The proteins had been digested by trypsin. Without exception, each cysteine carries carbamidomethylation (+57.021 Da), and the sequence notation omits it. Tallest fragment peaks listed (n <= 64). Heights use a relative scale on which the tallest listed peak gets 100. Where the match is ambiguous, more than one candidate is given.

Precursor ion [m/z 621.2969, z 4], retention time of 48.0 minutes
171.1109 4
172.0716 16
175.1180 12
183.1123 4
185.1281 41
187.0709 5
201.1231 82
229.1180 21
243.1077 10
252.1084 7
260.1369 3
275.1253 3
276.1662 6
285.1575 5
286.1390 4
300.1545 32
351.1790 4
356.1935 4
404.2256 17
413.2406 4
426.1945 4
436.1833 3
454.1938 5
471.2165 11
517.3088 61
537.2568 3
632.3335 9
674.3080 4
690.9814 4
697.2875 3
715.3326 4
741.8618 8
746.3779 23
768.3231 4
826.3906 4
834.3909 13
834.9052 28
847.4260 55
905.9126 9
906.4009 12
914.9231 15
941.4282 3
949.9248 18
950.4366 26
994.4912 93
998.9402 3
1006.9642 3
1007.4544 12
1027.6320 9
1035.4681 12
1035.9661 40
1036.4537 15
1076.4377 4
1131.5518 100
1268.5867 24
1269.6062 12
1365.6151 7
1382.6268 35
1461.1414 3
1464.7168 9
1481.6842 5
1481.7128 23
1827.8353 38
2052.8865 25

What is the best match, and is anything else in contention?
IADLGNACWVNHHFTNDIQTR - 99%

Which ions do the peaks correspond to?
175.12 is y1, 276.17 is y2, 404.23 is y3, 517.31 is y4, 632.33 is y5, 746.38 is y6, 847.43 is y7, 994.49 is y8, 1131.55 is y9, 1481.71 is y12, 1827.84 is y14, 949.92 is y15(2+), 1006.96 is y16(2+), 1035.47 is y17(2+), 185.13 is b2, 300.15 is b3, 413.24 is b4, 1365.62 is y11-NH3, 905.91 is y14-NH3(2+), 941.43 is y15-NH3(2+), 2052.89 is y17-NH3, 171.11 is internal LG, 172.07 is internal GN, 187.07 is internal AD, 201.12 is internal DL-CO, 229.12 is internal DL, 243.11 is internal GNA, 252.11 is internal NH, 275.13 is internal HH, 285.16 is internal LGN, 286.14 is internal DLG, 351.18 is internal VNH, 356.19 is internal LGNA, 471.22 is internal NDIQ, 537.26 is internal WVNH

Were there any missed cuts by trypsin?
The peptide contains none.